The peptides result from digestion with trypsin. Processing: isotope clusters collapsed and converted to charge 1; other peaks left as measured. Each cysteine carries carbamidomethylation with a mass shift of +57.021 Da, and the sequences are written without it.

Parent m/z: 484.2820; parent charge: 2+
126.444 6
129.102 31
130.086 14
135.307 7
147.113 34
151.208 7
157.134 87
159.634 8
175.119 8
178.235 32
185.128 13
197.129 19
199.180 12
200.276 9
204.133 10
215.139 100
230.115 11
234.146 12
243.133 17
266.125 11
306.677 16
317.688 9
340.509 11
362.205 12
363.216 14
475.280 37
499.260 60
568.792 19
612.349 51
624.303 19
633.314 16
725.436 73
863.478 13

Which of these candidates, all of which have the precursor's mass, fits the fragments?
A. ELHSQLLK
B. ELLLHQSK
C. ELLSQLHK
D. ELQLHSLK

B
Matched b and y ion counts: 4 for A, 9 for B, 6 for C and 4 for D.

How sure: 0.99
Interpreted peaks: 147.113 is y1, 234.146 is y2, 362.205 is y3, 499.260 is y4, 612.349 is y5, 306.677 is y5^2, 725.436 is y6, 363.216 is y6^2, 243.133 is b2, 129.102 is y1-H2O, 130.086 is y1-NH3, 215.139 is a2, 475.280 is p-H2O^2, 266.125 is int(HQ)